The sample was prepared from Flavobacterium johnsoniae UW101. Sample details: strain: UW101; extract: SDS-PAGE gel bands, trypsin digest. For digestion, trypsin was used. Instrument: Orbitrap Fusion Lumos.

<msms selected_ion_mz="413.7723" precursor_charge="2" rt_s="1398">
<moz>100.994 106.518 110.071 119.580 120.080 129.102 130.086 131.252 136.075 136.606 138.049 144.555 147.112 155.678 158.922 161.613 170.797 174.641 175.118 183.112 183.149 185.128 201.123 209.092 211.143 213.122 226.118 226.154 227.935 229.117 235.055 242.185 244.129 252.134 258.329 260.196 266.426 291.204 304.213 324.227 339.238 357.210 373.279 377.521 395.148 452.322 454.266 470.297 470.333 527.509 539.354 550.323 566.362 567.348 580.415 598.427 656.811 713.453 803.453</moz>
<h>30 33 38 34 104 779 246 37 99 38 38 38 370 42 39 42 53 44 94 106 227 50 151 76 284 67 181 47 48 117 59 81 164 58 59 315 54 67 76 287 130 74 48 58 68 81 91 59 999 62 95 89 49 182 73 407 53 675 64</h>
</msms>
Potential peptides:
  KDILPIK (65%)
  KDIIPLK (35%)
Precursor neutral mass: 825.530 Da
Assigned peaks (first sequence): y1-H2O = 129.102; y1-NH3 = 130.086; y1 = 147.112; b2-H2O = 226.118; y2-H2O = 242.185; b2 = 244.129; y2 = 260.196; internal ILP = 324.227; y3-H2O = 339.238; b3 = 357.210; y4-H2O = 452.322; b4 = 470.297; y4 = 470.333; a5 = 539.354; b5-NH3 = 550.323; b5 = 567.348